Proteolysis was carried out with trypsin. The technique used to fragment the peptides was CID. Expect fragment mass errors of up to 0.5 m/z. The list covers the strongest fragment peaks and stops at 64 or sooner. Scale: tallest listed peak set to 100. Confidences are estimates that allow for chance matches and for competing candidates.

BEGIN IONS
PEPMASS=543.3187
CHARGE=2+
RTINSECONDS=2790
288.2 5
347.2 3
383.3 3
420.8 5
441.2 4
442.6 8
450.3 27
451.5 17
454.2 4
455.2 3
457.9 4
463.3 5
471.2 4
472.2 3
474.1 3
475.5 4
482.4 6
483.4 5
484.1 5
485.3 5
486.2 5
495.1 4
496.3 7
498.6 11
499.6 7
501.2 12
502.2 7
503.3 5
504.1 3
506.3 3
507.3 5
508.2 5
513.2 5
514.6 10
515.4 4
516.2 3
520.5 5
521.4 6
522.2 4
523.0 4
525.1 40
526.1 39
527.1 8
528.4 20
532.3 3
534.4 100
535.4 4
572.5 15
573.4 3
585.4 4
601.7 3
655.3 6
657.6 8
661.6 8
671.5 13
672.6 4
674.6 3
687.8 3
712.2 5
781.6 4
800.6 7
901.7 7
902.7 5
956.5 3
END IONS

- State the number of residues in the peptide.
  10 residues in total.

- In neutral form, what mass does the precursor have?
  1084.623 Da, obtained as 2 × (m/z − 1.00728).

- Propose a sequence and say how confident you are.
  LATEVANVLR (confident)

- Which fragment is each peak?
  534.4 is precursor-H2O²⁺ | 572.5 is y5 | 671.5 is y6 | 501.2 is y4 | 514.6 is b5 | 901.7 is y8 | 800.6 is y7 | 496.3 is b5-H2O | 288.2 is y2 | 902.7 is y8+i | 515.4 is b5+i | 672.6 is y6+i | 585.4 is b6 | 573.4 is y5+i

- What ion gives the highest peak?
  Peak at m/z 534.4, assigned precursor-H2O²⁺: the whole peptide after loss of water.